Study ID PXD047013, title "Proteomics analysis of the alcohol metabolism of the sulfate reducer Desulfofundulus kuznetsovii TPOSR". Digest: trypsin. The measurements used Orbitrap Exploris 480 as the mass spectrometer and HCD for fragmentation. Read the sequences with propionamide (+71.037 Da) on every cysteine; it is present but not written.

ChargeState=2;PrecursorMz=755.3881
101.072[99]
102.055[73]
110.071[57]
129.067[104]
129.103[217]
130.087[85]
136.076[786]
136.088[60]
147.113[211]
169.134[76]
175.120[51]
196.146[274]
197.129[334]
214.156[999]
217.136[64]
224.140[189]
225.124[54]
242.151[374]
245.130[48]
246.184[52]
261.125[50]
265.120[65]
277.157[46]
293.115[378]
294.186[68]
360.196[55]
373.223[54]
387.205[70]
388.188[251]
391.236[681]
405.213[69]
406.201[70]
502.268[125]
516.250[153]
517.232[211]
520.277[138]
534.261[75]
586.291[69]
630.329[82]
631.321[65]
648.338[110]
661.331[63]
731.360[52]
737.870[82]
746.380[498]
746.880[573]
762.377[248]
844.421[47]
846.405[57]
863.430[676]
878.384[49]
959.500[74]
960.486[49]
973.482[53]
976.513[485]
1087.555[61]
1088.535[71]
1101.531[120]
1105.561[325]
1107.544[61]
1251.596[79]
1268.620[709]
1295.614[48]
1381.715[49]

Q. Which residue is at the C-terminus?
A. The residue is lysine (K).

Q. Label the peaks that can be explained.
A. y1 at 147.113, y2 at 294.186, y3 at 391.236, y4 at 520.277, y5 at 648.338, y6 at 762.377, y7 at 863.430, y8 at 976.513, y9 at 1105.561, y10 at 1268.620, y11 at 1381.715, b2 at 242.151, b3 at 405.213, b4 at 534.261, y1-H2O at 129.103, y1-NH3 at 130.087, y2-NH3 at 277.157, y3-H2O at 373.223, y4-H2O at 502.268, y5-H2O at 630.329, y5-NH3 at 631.321, y7-NH3 at 846.405, y8-NH3 at 959.500, y9-H2O at 1087.555, y9-NH3 at 1088.535, y10-NH3 at 1251.596, b2-H2O at 224.140, b2-NH3 at 225.124, b3-H2O at 387.205, b3-NH3 at 388.188, b4-H2O at 516.250, b4-NH3 at 517.232, b6-NH3 at 731.360, b7-H2O at 844.421, b9-H2O at 1101.531, a1 at 101.072, a2 at 214.156, p-H2O++ at 746.380, p-NH3++ at 746.880, internal-PF-CO at 217.136, internal-PF at 245.130, internal-YE-CO at 265.120, internal-YE at 293.115, internal-IYE at 406.201, immonium E at 102.055, immonium Y at 136.076

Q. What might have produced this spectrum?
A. QIYELTNQEPFK
How sure: very strong